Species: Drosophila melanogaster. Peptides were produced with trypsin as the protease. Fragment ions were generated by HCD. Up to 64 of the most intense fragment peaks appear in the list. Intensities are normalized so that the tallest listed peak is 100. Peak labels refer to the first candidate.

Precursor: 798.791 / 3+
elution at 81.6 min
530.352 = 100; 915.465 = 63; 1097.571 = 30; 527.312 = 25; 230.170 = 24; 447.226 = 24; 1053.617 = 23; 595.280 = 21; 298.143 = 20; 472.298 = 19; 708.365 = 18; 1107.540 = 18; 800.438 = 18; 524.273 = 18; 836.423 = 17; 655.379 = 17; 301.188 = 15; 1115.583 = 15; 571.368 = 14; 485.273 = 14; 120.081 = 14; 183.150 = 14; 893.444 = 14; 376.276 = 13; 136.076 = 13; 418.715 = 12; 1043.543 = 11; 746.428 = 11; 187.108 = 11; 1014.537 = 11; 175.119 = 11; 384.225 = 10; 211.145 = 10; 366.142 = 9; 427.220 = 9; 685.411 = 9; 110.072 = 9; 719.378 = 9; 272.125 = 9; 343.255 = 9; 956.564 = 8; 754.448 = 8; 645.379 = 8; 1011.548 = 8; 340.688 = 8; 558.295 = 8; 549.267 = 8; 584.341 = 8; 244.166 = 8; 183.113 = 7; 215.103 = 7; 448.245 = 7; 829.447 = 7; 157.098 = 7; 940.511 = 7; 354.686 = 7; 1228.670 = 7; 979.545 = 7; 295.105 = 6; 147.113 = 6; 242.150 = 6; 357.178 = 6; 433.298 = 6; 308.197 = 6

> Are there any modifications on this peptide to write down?
Yes, list a TMT 6/10/11-plex tag on the N-terminus and a TMT 6/10/11-plex tag on K18.

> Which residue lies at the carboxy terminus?
Lysine (K).

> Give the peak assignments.
376.28 is y_1+ | 433.30 is y_2+ | 530.35 is y_3+ | 645.38 is y_4+ | 746.43 is y_5+ | 956.56 is y_7+ | 1053.62 is y_8+ | 527.31 is y_8++ | 343.26 is b_1+ | 472.30 is b_2+ | 571.37 is b_3+ | 685.41 is b_4+ | 800.44 is b_5+ | 915.47 is b_6+ | 1014.54 is b_7+ | 1115.58 is b_8+ | 1228.67 is b_9+ | 1097.57 is b_8-H2O+ | 183.15 is int(LP-CO) | 187.11 is int(DV-CO) | 211.15 is int(LP) | 215.10 is int(DV) | 308.20 is int(LPP) | 427.22 is int(PLTD) | 524.27 is int(PPLTD) | 230.17 is whole tag

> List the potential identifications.
#1 [+229.1629]-LEVNDDVTLLPPLTDPGK[+229.1629] - 99%

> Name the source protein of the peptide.
GH23390p (Dmel\CG6028, Q95SI7), residues 67 to 84.

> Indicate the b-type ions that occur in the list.
b1, b2, b3, b4, b5, b6, b7, b8 and b9.

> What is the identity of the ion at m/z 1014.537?
The peak at m/z 1014.537 is the ion b_7+, which here means the first 7 residues (LEVNDDV), charge 1+.

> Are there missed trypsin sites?
The peptide contains none.